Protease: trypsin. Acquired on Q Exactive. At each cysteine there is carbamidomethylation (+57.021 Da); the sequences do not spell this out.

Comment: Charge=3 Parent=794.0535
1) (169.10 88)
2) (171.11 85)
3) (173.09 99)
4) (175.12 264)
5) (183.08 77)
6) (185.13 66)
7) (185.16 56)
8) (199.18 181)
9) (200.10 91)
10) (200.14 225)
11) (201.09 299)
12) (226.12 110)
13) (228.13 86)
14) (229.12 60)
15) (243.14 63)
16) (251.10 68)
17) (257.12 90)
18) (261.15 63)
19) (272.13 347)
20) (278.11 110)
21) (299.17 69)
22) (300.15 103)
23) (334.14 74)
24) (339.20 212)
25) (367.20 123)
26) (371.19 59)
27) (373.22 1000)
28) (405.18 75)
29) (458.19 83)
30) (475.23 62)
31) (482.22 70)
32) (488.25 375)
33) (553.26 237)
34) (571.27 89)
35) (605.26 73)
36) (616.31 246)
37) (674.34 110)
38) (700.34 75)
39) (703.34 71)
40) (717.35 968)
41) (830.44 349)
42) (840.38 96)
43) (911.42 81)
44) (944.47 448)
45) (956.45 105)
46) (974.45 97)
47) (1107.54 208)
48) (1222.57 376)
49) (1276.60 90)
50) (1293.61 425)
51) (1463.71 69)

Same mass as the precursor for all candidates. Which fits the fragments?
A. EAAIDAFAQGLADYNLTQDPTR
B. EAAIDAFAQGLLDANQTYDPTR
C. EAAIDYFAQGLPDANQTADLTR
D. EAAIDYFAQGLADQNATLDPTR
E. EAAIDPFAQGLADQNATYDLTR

A = EAAIDAFAQGLADYNLTQDPTR.

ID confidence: 99%
Ions assigned: y1+ +R (175.12) | y3+ +PT (373.22) | y4+ +D (488.25) | y5+ +Q (616.31) | y6+ +T (717.35) | y7+ +L (830.44) | y8+ +N (944.47) | y9+ +Y (1107.54) | y10+ +D (1222.57) | y11+ +A (1293.61) | y13+ +GL (1463.71) | b2+ +EA (201.09) | b3+ +A (272.13) | b6+ +IDA (571.27) | b10+ (974.45) | y11-NH3+ (1276.60) | b2-H2O+ (183.08) | b4-H2O+ (367.20) | b5-H2O+ (482.22) | b6-H2O+ (553.26) | b7-H2O+ (700.34) | b10-H2O+ (956.45) | a2+ (173.09) | internal-GL (171.11) | internal-AI (185.13) | internal-AQ (200.10) | internal-NL-CO (200.14) | internal-NL (228.13) | internal-ID (229.12) | internal-AQG (257.12) | internal-YN (278.11) | internal-QGL (299.17) | internal-AID (300.15) | internal-DAF (334.14) | internal-AAID (371.19) | internal-DAFA (405.18)